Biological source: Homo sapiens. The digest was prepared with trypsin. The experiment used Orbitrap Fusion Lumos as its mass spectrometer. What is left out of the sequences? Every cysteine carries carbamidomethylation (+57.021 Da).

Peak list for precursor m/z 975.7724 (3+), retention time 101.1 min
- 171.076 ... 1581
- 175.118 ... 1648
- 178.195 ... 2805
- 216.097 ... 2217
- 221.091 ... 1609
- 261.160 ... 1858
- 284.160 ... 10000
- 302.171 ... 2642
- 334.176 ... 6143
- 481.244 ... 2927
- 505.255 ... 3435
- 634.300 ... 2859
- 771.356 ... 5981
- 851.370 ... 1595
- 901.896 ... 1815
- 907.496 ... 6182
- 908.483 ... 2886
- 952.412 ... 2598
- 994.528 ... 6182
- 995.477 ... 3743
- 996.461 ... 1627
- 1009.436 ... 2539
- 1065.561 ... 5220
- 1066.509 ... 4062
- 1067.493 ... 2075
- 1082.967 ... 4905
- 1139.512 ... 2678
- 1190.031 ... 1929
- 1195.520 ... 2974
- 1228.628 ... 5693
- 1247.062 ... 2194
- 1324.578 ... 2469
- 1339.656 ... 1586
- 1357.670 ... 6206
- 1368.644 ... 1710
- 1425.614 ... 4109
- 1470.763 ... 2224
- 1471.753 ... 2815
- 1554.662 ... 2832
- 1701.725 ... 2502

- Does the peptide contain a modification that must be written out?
  Modifications to report: none.

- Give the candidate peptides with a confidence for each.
  STLMNTLFNTTFETEEASHHEACVR - 99%

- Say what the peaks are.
  175.118 is y1; 505.255 is y4; 634.300 is y5; 771.356 is y6; 1195.520 is y10; 1324.578 is y11; 1425.614 is y12; 1554.662 is y13; 1701.725 is y14; 851.370 is y14++; 901.896 is y15++; 952.412 is y16++; 1009.436 is y17++; 1082.967 is y18++; 1139.512 is y19++; 1190.031 is y20++; 1247.062 is y21++; 302.171 is b3; 171.076 is b2-H2O; 284.160 is b3-H2O; 216.097 is int(NT); 261.160 is int(LF)

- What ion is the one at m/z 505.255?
  m/z: 505.255 | Ion: y4 | Description: the last 4 residues (ACVR), charge 1+

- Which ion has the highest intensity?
  Peak at m/z 284.160, assigned b3-H2O: the first 3 residues (STL), charge 1+ after loss of water.

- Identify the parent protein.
  Septin-8 (SEPTIN8, Q92599), residues 58 to 82.